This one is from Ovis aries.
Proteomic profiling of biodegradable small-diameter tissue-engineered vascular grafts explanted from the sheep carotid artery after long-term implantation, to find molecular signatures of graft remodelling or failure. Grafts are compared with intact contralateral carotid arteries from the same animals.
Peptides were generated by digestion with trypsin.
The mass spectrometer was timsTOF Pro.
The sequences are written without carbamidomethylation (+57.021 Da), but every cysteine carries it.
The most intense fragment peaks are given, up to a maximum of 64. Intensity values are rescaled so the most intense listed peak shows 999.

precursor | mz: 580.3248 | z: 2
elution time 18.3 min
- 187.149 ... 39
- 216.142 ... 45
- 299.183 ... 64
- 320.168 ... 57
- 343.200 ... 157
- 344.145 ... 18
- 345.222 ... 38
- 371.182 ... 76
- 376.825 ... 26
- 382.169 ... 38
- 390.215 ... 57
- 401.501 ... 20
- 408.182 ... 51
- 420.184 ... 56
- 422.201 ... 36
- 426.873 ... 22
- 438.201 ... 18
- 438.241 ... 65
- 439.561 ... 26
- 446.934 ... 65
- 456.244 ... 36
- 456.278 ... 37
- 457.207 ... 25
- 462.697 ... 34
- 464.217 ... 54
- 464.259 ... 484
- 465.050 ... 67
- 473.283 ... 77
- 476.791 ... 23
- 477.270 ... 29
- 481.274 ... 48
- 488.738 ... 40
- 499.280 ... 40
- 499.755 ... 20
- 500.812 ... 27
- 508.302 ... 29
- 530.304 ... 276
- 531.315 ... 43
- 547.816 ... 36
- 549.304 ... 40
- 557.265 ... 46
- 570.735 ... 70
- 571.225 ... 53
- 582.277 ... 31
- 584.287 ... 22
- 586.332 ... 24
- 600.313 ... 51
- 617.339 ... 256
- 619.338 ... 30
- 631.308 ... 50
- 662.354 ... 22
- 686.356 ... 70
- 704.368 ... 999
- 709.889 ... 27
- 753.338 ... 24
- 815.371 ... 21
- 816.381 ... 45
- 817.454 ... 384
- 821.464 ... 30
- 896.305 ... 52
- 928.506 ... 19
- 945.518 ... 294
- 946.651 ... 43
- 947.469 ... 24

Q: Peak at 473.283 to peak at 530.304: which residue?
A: For a gap of 57.021, the match is glycine (G), with residue mass 57.021.

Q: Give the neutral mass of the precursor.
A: Neutral mass = 2 × (m/z − 1.00728) = 1158.635 Da.

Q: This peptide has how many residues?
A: Its length is 11 residues.

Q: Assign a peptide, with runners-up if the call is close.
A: TIQISSGQGLR
Confidence in the match: 0.99

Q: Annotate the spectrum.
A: 704.368 -> y7; 464.259 -> y9-H2O 2+; 817.454 -> y8; 945.518 -> y9; 530.304 -> y5; 617.339 -> y6; 343.200 -> b3; 473.283 -> y4; 686.356 -> y7-H2O; 600.313 -> y6-NH3; 345.222 -> y3; 456.278 -> b4

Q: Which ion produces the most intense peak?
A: The peak at m/z 704.368 is the ion y7, which here means the last 7 residues (SSGQGLR), charge 1+.

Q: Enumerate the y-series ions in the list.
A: y3, y4, y5, y6, y7, y8 and y9.

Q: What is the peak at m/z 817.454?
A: The peak at m/z 817.454 is the ion y8, which here means the last 8 residues (ISSGQGLR), charge 1+.